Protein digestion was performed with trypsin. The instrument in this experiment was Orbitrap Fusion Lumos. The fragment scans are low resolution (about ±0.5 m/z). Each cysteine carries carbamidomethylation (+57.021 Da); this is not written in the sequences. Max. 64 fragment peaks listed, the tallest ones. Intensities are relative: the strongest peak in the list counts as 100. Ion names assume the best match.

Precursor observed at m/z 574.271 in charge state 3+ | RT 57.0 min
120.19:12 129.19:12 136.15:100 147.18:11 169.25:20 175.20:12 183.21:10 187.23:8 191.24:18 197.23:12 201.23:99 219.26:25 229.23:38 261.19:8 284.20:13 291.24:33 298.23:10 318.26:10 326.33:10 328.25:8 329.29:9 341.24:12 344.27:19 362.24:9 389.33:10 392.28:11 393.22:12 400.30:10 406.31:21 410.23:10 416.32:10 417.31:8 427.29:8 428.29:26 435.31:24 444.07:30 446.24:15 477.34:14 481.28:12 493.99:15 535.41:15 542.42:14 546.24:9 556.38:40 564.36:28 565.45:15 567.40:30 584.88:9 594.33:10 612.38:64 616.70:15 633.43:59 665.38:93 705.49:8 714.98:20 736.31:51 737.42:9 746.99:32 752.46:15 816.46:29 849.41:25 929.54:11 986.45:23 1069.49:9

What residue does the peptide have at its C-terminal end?
Arginine, R.

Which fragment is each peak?
y1 +R: 175.20
y3 +PY: 435.31
y4 +E: 564.36
y6 +GD: 736.31
y7 +I: 849.41
y8 +H: 986.45
y8^2: 493.99
y9^2 +M(ox): 567.40
y11^2 +PV: 665.38
y12^2 +Y: 746.99
b2 +DL: 229.23
b3 +Y: 392.28
a2: 201.23
imm(Y): 136.15
y6 M+1: 737.42

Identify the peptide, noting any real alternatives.
DLYPVM(ox)HIGDEPYR
How sure: secure, 99%

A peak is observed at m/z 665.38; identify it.
m/z 665.38: y11^2, the last 11 residues (PVMHIGDEPYR), charge 2+.